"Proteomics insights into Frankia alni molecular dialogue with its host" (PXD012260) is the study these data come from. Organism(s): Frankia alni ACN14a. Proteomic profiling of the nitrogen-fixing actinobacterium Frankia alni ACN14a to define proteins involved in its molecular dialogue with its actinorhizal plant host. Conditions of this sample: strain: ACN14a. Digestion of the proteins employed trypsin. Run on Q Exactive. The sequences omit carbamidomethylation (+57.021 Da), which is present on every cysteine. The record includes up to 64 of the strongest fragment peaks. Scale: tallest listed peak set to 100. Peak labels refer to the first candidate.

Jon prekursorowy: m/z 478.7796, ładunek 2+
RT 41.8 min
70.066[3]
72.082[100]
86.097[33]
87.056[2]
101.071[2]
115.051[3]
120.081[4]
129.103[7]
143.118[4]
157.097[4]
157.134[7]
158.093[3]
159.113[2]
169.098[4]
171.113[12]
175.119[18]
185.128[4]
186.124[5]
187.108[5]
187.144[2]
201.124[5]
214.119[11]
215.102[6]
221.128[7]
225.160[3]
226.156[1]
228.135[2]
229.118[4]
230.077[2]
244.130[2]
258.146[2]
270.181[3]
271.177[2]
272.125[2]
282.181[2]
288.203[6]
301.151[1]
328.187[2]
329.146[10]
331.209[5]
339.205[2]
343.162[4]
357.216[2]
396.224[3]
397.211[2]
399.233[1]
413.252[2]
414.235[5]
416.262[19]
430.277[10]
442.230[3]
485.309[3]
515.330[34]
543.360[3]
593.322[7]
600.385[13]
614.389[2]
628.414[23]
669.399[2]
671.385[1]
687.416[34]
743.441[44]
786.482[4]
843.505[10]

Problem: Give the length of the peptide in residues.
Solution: 9 residues.

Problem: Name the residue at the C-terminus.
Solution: Arginine, R.

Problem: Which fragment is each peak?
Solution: y1 (175.12), y2 (288.20), y3 (416.26), y4 (515.33), y5 (628.41), y6 (743.44), b2 (115.05), b3 (214.12), b4 (329.15), b5 (442.23), y1-NH3 (158.09), y2-NH3 (271.18), y3-NH3 (399.23), a2 (87.06), a3 (186.12), a4 (301.15), internal GV-CO (129.10), internal GV (157.10), internal VD-CO (187.11), internal DL-CO (201.12), internal VD (215.10), internal VQ (228.14), internal DL (229.12), internal GVD (272.13), internal VDL (328.19), immonium V (72.08), immonium L/I (86.10), immonium Q (101.07)

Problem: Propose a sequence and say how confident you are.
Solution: GGVDLVQLR, near certain
Probable second peptide in the scan: LGVSGIVGVR, charge 2, m/z 478.80; its peaks: b2 (171.11), b3 (270.18), y3 (331.21), b4 (357.22), b5 (414.24), y4 (430.28), y5 (543.36), y6 (600.39), y7 (687.42), y8 (786.48), y9 (843.51)